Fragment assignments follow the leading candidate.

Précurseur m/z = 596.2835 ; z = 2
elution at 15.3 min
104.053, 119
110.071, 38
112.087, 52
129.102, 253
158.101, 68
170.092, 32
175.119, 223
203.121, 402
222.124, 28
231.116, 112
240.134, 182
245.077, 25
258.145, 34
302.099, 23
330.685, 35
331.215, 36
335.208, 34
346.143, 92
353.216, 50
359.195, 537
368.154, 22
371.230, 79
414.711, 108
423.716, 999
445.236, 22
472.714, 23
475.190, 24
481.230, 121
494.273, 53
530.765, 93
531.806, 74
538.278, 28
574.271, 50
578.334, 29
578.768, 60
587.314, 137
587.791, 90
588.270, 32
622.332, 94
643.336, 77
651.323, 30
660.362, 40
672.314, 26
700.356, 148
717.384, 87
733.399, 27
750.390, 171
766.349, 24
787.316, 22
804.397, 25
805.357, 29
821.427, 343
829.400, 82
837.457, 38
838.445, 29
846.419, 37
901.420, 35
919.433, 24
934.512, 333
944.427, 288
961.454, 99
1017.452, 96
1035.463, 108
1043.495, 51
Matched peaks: 104.053 imm M, 112.087 imm R-NH3, 175.119 y1, 203.121 a2, 231.116 b2, 245.077 internal DE, 302.099 internal DEG, 330.685 y5++, 346.143 b3, 359.195 y6++, 414.711 y7-H2O++, 423.716 y7++, 445.236 y3-NH3, 472.714 y8-NH3++, 475.190 b4, 481.230 y8++, 530.765 y9++, 643.336 y5-NH3, 660.362 y5, 700.356 y6-NH3, 717.384 y6, 829.400 y7-NH3, 846.419 y7, 944.427 y8-NH3, 961.454 y8, 1017.452 b9, 1043.495 y9-NH3
Interpretation: MVDEGPTMRR, firm
Modifications: none
Chemical formula: C47H82N16O16S2
Precursor mass error: -1.0 ppm
Matched intensity: 59%
From protein: Large ribosomal subunit protein uL22 (rplV, B2UMT4)
Location: 75-84
Taxon: Akkermansia muciniphila
Precursor neutral mass: 1190.552 Da
Residues the ladder does not order: P6-R9

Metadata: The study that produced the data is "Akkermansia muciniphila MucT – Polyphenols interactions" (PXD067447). The material is from Akkermansia muciniphila ATCC BAA-835. Sample details: strain: MucT (ATCC BAA-835); material: cells; medium: basal medium; treatment: vehicle control; time: 12 h. Digestion enzyme: trypsin. Mass spectrometer Orbitrap Exploris 480, fragmentation HCD.